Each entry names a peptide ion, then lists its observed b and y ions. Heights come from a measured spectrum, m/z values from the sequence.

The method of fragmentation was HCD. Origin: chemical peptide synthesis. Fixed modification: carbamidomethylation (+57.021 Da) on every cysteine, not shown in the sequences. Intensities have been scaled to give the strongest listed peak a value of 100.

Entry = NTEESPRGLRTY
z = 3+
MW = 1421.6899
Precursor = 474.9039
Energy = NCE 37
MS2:
182.081/11% "y1"
216.098/7% "b2"
283.129/8% "y2"
383.222/5% "y6^2"
431.748/31% "y7^2"
439.230/6% "y3"
475.264/82% "y8^2"
539.786/100% "y9^2"
552.314/3% "y4"
604.307/66% "y10^2"
609.336/21% "y5"
654.831/25% "y11^2"
$$$$

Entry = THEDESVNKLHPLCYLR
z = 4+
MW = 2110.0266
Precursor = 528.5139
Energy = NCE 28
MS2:
175.119/6% "y1"
239.114/39% "b2"
368.156/6% "b3"
411.221/100% "y6^2"
438.576/11% "y10^3"
451.266/11% "y3"
463.225/6% "b12^3"
479.750/6% "y7^2"
483.183/11% "b4"
500.610/17% "y12^3"
543.624/11% "y13^3"
600.340/11% "y9^2"
611.297/50% "y4"
612.226/11% "b5"
624.981/50% "y15^3"
645.807/50% "b11^2"
646.312/33% "b16^3"
657.361/50% "y10^2"
699.258/28% "b6"
706.895/6% "y11^2"
724.381/17% "y5"
750.411/11% "y12^2"
821.434/39% "y6"
958.493/11% "y7"
$$$$

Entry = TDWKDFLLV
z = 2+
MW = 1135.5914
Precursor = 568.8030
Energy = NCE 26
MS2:
118.086/25% "y1"
217.082/12% "b2"
231.170/37% "y2"
403.161/6% "b3"
453.721/7% "b7^2"
510.263/4% "b8^2"
646.283/4% "b5"
734.445/5% "y6"
793.352/16% "b6"
906.436/100% "b7"
920.524/19% "y7"
1019.520/32% "b8"
$$$$

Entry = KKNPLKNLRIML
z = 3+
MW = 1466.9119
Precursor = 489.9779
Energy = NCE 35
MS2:
129.102/100% "b2^2"
132.102/28% "y1"
257.197/3% "b2"
263.142/6% "y2"
355.240/2% "b6^2"
371.240/5% "b3"
444.278/5% "y7^2"
468.293/2% "b4"
500.820/2% "y8^2"
532.328/8% "y4"
546.854/6% "b9^2"
549.347/10% "y9^2"
581.377/8% "b5"
603.396/2% "b10^2"
606.368/8% "y10^2"
645.412/16% "y5"
668.916/4% "b11^2"
670.416/15% "y11^2"
759.455/47% "y6"
887.549/25% "y7"
1000.634/2% "y8"
1097.686/7% "y9"
$$$$

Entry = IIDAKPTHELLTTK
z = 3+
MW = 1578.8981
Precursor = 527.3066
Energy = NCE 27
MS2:
147.113/2% "y1"
227.175/10% "b2"
248.160/2% "y2"
342.202/2% "b3"
349.208/2% "y3"
421.243/1% "y7^2"
462.292/1% "y4"
503.272/2% "b9^2"
520.293/7% "y9^2"
559.814/1% "b10^2"
575.376/3% "y5"
584.340/6% "y10^2"
619.859/12% "y11^2"
677.372/100% "y12^2"
704.419/4% "y6"
733.914/31% "y13^2"
1005.536/2% "b9"
1039.578/19% "y9"
$$$$

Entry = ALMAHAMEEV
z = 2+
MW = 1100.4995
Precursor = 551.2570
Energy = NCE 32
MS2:
118.086/100% "y1"
185.128/47% "b2"
247.129/8% "y2"
316.169/10% "b3"
358.158/6% "y6^2"
376.171/2% "y3"
387.206/5% "b4"
428.196/4% "b8^2"
492.717/2% "b9^2"
524.265/44% "b5"
595.302/92% "b6"
715.308/12% "y6"
726.343/49% "b7"
786.345/10% "y7"
855.385/86% "b8"
917.386/27% "y8"
984.428/55% "b9"
1030.470/2% "y9"
$$$$

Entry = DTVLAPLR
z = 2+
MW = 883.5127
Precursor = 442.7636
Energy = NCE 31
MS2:
175.119/10% "y1"
217.082/19% "b2"
316.150/9% "b3"
385.256/25% "y3"
429.234/2% "b4"
456.293/64% "y4"
569.377/100% "y5"
668.445/33% "y6"
$$$$

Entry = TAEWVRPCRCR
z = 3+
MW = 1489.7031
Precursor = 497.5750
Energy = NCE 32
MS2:
173.092/51% "b2"
175.119/9% "y1"
302.135/8% "b3"
335.150/3% "y2"
374.671/10% "y5^2"
452.721/7% "y6^2"
502.255/20% "y7^2"
578.788/3% "b9^2"
587.282/25% "b5"
595.295/52% "y8^2"
658.803/2% "b10^2"
659.816/100% "y9^2"
695.335/46% "y10^2"
743.383/2% "b6"
748.334/3% "y5"
$$$$

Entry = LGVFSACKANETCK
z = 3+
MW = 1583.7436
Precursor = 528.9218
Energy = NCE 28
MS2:
147.113/3% "y1"
171.113/13% "b2"
270.181/12% "b3"
307.143/4% "y2"
408.191/5% "y3"
417.250/1% "b4"
425.708/2% "y7^2"
505.723/9% "y8^2"
537.234/2% "y4"
541.242/16% "y9^2"
584.758/60% "y10^2"
651.277/5% "y5"
658.292/100% "y11^2"
707.826/25% "y12^2"
722.314/9% "y6"
736.337/76% "y13^2"
850.409/5% "y7"
1010.439/4% "y8"
1081.476/2% "y9"
1168.509/2% "y10"
$$$$

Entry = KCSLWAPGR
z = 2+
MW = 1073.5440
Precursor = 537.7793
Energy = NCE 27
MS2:
175.119/5% "y1"
232.140/2% "y2"
289.133/22% "b2"
329.193/28% "y3"
376.165/4% "b3"
400.230/35% "y4"
473.732/8% "y8^2"
489.249/9% "b4"
586.310/54% "y5"
675.328/8% "b5"
699.394/19% "y6"
746.365/11% "b6"
786.426/85% "y7"
900.440/2% "b8"
946.456/100% "y8"
$$$$

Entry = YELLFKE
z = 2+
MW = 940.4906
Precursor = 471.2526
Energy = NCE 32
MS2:
148.060/13% "y1"
276.155/70% "y2"
293.113/100% "b2"
406.197/21% "b3"
423.224/66% "y3"
536.308/32% "y4"
649.392/55% "y5"
778.435/21% "y6"
$$$$

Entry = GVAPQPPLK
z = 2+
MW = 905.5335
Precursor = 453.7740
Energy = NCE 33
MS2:
147.113/6% "y1"
157.097/33% "b2"
228.134/5% "b3"
260.197/2% "y2"
340.211/26% "y6^2"
357.250/11% "y3"
375.729/3% "y7^2"
454.302/100% "y4"
582.361/5% "y5"
679.414/23% "y6"
750.451/17% "y7"
$$$$